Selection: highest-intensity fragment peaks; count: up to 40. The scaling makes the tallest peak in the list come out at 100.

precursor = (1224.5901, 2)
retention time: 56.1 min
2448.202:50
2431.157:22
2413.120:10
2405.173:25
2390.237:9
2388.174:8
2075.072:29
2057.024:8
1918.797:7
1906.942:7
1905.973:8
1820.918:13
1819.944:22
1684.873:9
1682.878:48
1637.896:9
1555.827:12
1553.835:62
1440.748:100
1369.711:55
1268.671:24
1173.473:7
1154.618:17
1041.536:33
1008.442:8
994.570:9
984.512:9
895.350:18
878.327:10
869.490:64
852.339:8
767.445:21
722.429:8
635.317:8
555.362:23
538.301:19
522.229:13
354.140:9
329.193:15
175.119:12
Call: [Carbamyl]-DQSPASHEIATNLGDFAISLYR, probability 70%
Neutral mass: 2447.166 Da
Matched peaks:
1440.748 → y13
869.490 → y7
1553.835 → y14
1369.711 → y12
1682.878 → y15
1041.536 → y9
2075.072 → y19
1268.671 → y11
1819.944 → y16
538.301 → y4
895.350 → b8
1154.618 → y10
522.229 → int. PASHE
175.119 → y1
878.327 → b8-NH3
984.512 → y8
354.140 → int. SHE
1008.442 → b9
2057.024 → y19-H2O
722.429 → y6
635.317 → int. PASHEI
1906.942 → y17

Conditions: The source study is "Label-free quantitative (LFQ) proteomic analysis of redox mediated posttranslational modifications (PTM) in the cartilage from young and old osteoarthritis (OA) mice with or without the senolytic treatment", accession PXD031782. Organism of origin: Mus musculus. Conditions of this sample: strain: C57BL/6; material: knee joint cartilage; health: osteoarthritis (anterior cruciate ligament transection). Proteolysis was carried out with trypsin. The instrument was Q Exactive HF.